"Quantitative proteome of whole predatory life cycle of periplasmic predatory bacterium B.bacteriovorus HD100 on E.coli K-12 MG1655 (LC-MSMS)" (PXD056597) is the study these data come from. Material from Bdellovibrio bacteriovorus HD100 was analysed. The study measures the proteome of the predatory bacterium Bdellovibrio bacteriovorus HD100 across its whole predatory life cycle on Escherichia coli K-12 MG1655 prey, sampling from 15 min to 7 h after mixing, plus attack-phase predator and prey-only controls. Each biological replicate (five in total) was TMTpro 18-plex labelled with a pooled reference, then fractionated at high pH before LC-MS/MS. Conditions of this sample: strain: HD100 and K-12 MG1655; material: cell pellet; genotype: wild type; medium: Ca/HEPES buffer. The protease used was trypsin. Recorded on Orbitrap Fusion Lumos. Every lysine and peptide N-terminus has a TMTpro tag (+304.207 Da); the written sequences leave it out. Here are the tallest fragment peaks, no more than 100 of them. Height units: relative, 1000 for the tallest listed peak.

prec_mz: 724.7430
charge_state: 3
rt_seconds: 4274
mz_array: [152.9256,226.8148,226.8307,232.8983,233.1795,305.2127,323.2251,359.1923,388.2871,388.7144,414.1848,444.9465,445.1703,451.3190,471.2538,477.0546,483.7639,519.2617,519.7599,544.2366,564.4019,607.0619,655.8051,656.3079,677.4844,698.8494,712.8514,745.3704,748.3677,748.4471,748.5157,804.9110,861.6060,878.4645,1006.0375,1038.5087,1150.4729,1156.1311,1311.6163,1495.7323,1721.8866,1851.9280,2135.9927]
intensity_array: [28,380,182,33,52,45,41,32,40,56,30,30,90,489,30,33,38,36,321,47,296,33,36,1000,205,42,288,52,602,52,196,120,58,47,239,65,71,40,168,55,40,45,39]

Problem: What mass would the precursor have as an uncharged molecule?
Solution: Computed: 2171.207 Da. Method: (m/z − 1.00728) × 3.

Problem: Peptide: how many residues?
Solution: Residues: 14.

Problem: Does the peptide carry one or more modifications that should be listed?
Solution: The answer is no.

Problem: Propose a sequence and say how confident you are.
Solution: RGEEFDTGDIALIK
Estimated confidence: 99%

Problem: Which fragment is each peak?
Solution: y1 = 451.3190, y2 = 564.4019, y3 = 677.4844, y4 = 748.5157, y5 = 861.6060, b4^2+ = 388.7144, b6 = 1038.5087, b6^2+ = 519.7599, b9 = 1311.6163, b9^2+ = 656.3079, b10^2+ = 712.8514, b11 = 1495.7323, b11^2+ = 748.3677, b12^2+ = 804.9110, b13 = 1721.8866, tag ion = 305.2127

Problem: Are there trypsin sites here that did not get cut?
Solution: No cut occurred after R1, so the count is 1.

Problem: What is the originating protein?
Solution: Secreted trypsin-like serine protease (Bd3481, Q6MHQ9), residues 152 to 165.